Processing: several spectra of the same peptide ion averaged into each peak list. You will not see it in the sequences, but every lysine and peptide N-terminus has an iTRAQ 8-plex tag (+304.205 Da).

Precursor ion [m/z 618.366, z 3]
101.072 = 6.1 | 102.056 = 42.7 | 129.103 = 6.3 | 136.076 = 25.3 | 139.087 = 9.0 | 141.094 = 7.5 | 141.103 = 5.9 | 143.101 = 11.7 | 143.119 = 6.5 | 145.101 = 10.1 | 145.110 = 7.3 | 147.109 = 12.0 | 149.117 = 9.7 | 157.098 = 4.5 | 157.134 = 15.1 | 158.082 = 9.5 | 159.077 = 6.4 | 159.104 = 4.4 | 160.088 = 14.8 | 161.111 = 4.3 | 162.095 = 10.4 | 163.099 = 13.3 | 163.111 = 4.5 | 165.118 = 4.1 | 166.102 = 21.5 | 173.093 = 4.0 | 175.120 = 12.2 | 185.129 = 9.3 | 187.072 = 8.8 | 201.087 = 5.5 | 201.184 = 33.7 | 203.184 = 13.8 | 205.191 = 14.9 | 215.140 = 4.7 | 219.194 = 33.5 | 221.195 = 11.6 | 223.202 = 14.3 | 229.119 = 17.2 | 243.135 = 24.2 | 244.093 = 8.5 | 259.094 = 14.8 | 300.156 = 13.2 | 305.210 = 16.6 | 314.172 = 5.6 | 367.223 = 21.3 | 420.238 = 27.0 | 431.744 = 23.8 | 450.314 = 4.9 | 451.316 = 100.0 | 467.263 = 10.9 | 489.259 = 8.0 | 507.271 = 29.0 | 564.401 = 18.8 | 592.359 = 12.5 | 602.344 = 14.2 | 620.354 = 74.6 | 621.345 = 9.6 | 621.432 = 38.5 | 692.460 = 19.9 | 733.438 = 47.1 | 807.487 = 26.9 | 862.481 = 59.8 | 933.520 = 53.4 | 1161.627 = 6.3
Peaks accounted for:
  451.316 y1
  564.401 y2
  692.460 y4
  807.487 y5
  420.238 b1
  507.271 b2
  620.354 b3
  733.438 b4
  862.481 b5
  933.520 b6
  1161.627 b8
  489.259 b2-18
  602.344 b3-18
  592.359 a3
  157.134 internal AI-28
  159.077 internal DA-28
  173.093 internal EA-28
  185.129 internal AI
  187.072 internal DA
  201.087 internal EA
  215.140 internal LE-28
  229.119 internal ID
  243.135 internal LE
  244.093 internal DAG
  300.156 internal AID
  314.172 internal LEA
  102.056 E immonium
  305.210 tag ion
Potential peptides: {"DSILEAIDAGIK": "firm, 99%"}
PTMs: only the fixed ones
Formula: C68[13C]14H141N19[15N]2O26
Monoisotopic mass: 1852.0767 Da
Intensity explained: 59%
Bond coverage: 10 of 11
Source protein: Succinate--CoA ligase [ADP-forming] subunit alpha (sucD, P0AGE9)
Position in protein: 80-91
Protein's organism: Escherichia coli
Order not shown by the fragments: A9-G10

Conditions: The sample is from Escherichia coli. Peptides were fragmented with HCD.